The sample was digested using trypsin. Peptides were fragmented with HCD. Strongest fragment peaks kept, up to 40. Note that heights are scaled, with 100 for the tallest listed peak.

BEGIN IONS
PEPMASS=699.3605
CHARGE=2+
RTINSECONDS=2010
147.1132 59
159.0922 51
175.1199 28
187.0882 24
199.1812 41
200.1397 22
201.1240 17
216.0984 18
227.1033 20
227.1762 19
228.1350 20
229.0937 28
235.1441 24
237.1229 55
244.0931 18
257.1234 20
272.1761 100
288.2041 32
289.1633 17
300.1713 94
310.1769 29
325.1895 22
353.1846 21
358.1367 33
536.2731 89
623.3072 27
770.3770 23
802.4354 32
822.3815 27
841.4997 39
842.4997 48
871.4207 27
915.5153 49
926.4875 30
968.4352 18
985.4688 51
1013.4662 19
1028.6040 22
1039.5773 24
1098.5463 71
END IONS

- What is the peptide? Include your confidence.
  {"IWINTFSPEYK": "high, 99%"}

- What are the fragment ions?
  y1+ = 147.1132, Imm-W = 159.0922, int IN-CO = 200.1397, int NT = 216.0984, int PE = 227.1033, int IN = 228.1350, a2+ = 272.1761, b2+ = 300.1713, y2+ = 310.1769, y4+ = 536.2731, y5+ = 623.3072, y6+ = 770.3770, y7+ = 871.4207, y8-NH3+ = 968.4352, y8+ = 985.4688, y9+ = 1098.5463

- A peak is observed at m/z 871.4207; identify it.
  You are looking at y7+ at m/z 871.4207, which corresponds to the last 7 residues (TFSPEYK), charge 1+.